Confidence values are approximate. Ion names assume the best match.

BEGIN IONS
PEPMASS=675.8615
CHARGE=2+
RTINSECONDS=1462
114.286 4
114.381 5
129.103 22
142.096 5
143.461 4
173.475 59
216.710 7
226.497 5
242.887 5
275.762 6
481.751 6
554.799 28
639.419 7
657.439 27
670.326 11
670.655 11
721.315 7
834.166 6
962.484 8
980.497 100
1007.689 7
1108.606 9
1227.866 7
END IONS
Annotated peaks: 980.497: y8 | 1108.606: y9 | 554.799: y9^2 | 962.484: b8 | 481.751: b8^2 | 129.103: y1-H2O
Leading candidate: LEKPTTYEEIK, probability 0.90
Modified residues: none; Matched intensity: 49%; Backbone bonds with an ion: 3 of 10; Observed mass: 1349.708 Da; Order not shown by the fragments: L1-E2, P4-E8, E9-K11

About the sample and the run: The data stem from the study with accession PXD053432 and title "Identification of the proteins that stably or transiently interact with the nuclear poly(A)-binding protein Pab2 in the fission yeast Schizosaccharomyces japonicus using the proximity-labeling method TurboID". In terms of species, the sample is from Schizosaccharomyces japonicus. Sample conditions: material: vegetative cells; genotype: parental strain (untagged); treatment: no bait (parental control); extract: streptavidin enrichment of biotinylated proteins. Proteolysis was carried out with trypsin. The peptide ions were fragmented by HCD; the mass spectrometer was Orbitrap Fusion.